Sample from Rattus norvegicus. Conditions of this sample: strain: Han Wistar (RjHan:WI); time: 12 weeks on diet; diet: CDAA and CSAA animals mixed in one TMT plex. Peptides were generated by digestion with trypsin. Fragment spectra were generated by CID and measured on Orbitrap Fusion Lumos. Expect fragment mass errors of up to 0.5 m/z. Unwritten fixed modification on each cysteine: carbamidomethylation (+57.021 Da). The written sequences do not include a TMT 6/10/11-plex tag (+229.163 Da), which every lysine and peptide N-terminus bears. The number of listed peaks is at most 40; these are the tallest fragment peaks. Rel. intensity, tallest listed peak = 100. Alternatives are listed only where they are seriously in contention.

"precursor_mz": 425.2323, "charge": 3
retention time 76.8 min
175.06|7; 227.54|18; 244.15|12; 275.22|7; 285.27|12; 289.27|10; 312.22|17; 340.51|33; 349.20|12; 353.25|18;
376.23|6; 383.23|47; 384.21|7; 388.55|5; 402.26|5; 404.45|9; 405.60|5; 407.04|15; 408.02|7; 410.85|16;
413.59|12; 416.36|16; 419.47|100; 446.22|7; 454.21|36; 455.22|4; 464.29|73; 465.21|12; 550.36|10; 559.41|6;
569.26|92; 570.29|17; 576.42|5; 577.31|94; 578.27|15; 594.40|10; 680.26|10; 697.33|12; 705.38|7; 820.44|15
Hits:
1) AYIQDAAHR (confidence 99%)
Modified residues: only the fixed ones
Formula: C53[13C]4H89N16[15N]O16
Calculated mass: 1272.6778 Da
Precursor mass error: -2.1 ppm
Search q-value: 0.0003
Species: Rattus norvegicus
Precursor neutral mass: 1272.675 Da
Specificity: one end was not made by the enzyme
Order not shown by the fragments: A1-Y2
Fragment ions:
175.06 → y1
227.54 → y4(2+)
285.27 → y5(2+)
289.27 → b3(2+)
312.22 → y2
349.20 → y6(2+)
353.25 → b4(2+)
383.23 → y3
384.21 → y3 13C
410.85 → b5(2+)
419.47 → prec-H2O(3+)
454.21 → y4
455.22 → y4 13C
464.29 → b2
465.21 → b2 13C
550.36 → b8(2+)
559.41 → b3-H2O
569.26 → y5
570.29 → y5 13C
577.31 → b3
578.27 → b3 13C
680.26 → y6-NH3
697.33 → y6
705.38 → b4
820.44 → b5